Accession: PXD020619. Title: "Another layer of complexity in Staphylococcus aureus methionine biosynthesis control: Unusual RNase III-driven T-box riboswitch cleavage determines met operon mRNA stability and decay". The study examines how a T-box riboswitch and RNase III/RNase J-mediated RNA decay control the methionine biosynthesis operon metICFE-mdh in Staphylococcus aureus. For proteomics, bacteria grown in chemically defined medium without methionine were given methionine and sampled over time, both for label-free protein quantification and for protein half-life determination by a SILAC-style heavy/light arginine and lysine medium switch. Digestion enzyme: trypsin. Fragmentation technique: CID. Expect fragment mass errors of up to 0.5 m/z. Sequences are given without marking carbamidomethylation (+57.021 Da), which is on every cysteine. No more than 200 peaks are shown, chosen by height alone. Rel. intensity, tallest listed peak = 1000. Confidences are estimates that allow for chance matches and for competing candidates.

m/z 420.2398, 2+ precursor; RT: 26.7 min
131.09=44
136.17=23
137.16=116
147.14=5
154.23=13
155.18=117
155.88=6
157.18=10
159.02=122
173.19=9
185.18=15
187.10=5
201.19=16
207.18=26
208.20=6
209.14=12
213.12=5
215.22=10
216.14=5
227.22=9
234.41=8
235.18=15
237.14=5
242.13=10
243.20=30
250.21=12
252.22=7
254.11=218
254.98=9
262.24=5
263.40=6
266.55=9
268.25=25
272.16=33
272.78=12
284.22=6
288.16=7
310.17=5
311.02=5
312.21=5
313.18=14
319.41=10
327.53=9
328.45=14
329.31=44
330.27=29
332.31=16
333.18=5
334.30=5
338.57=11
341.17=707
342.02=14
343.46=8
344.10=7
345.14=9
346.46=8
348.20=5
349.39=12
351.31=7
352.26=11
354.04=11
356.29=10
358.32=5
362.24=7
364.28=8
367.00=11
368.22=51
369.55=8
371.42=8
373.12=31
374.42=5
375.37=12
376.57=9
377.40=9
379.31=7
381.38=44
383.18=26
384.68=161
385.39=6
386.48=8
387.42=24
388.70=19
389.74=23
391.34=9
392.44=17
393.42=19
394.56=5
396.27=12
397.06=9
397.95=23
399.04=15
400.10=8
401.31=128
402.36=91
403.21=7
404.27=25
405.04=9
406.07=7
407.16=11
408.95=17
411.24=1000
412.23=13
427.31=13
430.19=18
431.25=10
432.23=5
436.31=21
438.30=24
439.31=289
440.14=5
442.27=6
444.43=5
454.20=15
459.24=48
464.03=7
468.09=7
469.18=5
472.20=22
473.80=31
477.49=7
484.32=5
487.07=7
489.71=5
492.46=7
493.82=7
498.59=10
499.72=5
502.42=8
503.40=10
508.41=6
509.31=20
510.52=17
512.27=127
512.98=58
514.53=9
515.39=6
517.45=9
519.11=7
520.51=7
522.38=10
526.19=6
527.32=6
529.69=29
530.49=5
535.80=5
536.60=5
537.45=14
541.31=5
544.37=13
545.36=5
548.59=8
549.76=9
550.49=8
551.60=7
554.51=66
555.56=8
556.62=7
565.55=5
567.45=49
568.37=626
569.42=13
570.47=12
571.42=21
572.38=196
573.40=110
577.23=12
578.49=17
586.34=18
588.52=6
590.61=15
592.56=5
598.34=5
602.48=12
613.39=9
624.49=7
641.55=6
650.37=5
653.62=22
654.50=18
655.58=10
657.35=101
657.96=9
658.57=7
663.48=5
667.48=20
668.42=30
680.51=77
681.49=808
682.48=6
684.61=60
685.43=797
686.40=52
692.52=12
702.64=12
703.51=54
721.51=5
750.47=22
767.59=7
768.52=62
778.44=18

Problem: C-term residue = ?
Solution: That is lysine (K).

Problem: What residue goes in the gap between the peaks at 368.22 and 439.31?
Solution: The spacing of 71.09 matches alanine (A), whose residue mass is 71.04.

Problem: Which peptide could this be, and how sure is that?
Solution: ASLEANVK(+8.01), probability 0.99

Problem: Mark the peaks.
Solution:
| m/z | ion |
|---|---|
| 155.18 | y1 +K(+8.01) |
| 368.22 | y3 +NV |
| 439.31 | y4 +A |
| 568.37 | y5 +E |
| 681.49 | y6 +L |
| 341.17 | y6++ |
| 768.52 | y7 +S |
| 384.68 | y7++ |
| 159.02 | b2 +AS |
| 272.16 | b3 +L |
| 401.31 | b4 +E |
| 472.20 | b5 +A |
| 685.43 | b7 +NV |
| 137.16 | y1-H2O |
| 750.47 | y7-H2O |
| 383.18 | b4-H2O |
| 668.42 | b7-NH3 |
| 131.09 | a2 |
| 657.35 | a7 |
| 254.11 | b3-H2O or y2 |
| 411.24 | precursor-H2O++ |
| 440.14 | y4 13C |
| 569.42 | y5 13C |
| 682.48 | y6 13C |
| 686.40 | b7 13C |

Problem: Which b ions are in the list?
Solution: b2, b3, b4, b5 and b7.

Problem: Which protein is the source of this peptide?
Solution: Enoyl-[acyl-carrier-protein] reductase [NADPH] (NWMN_0881, A0A0H3K7V7), residues 165 to 172.